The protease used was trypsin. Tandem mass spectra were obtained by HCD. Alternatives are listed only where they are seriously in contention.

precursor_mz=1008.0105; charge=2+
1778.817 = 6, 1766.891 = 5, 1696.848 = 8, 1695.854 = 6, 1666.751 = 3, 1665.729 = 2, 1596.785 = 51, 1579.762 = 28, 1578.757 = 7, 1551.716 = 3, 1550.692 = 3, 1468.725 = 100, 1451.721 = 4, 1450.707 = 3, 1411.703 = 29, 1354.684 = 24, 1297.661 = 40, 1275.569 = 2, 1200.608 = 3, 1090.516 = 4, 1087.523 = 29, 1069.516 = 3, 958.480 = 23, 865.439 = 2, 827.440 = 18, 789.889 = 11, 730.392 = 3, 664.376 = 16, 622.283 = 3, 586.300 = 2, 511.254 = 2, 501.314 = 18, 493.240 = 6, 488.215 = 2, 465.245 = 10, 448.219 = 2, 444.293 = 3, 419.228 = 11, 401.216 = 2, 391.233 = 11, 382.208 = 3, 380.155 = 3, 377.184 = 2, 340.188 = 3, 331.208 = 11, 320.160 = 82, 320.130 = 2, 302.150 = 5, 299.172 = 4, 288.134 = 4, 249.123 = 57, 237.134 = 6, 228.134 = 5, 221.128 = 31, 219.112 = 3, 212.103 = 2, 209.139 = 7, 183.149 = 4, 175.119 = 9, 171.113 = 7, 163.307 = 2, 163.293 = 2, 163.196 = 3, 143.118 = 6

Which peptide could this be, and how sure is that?
1. TFAVQGGGPIEMYYGLGVR, probability 99%

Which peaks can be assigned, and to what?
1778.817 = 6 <?>, 1766.891 = 5 <y17>, 1696.848 = 8 <y16 iso1>, 1695.854 = 6 <y16>, 1666.751 = 3 <?>, 1665.729 = 2 <?>, 1596.785 = 51 <y15>, 1579.762 = 28 <y15-NH3>, 1578.757 = 7 <?>, 1551.716 = 3 <?>, 1550.692 = 3 <?>, 1468.725 = 100 <y14>, 1451.721 = 4 <y14-H2O iso1>, 1450.707 = 3 <y14-H2O>, 1411.703 = 29 <y13>, 1354.684 = 24 <y12>, 1297.661 = 40 <y11>, 1275.569 = 2 <?>, 1200.608 = 3 <y10>, 1090.516 = 4 <?>, 1087.523 = 29 <y9>, 1069.516 = 3 <y9-H2O>, 958.480 = 23 <y8>, 865.439 = 2 <?>, 827.440 = 18 <y7>, 789.889 = 11 <y15-H2O²⁺>, 730.392 = 3 <?>, 664.376 = 16 <y6>, 622.283 = 3 <?>, 586.300 = 2 <b6-H2O>, 511.254 = 2 <?>, 501.314 = 18 <y5>, 493.240 = 6 <?>, 488.215 = 2 <?>, 465.245 = 10 <?>, 448.219 = 2 <?>, 444.293 = 3 <y4>, 419.228 = 11 <b4>, 401.216 = 2 <b4-H2O>, 391.233 = 11 <a4>, 382.208 = 3 <?>, 380.155 = 3 <?>, 377.184 = 2 <?>, 340.188 = 3 <int PIE>, 331.208 = 11 <y3>, 320.160 = 82 <b3>, 320.130 = 2 <?>, 302.150 = 5 <b3-H2O>, 299.172 = 4 <int AVQ>, 288.134 = 4 <?>, 249.123 = 57 <b2>, 237.134 = 6 <?>, 228.134 = 5 <int VQ>, 221.128 = 31 <a2>, 219.112 = 3 <int FA>, 212.103 = 2 <int GGP>, 209.139 = 7 <?>, 183.149 = 4 <?>, 175.119 = 9 <y1>, 171.113 = 7 <int AV>, 163.307 = 2 <?>, 163.293 = 2 <?>, 163.196 = 3 <?>, 143.118 = 6 <int AV-CO>

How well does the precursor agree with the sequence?
The deviation from the calculated m/z of 1008.0064 is +4.1 ppm.

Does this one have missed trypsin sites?
Missed cleavages: none.

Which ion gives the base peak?
The peak at m/z 1468.725 is assigned to y14, which represents the last 14 residues (GGGPIEMYYGLGVR), charge 1+.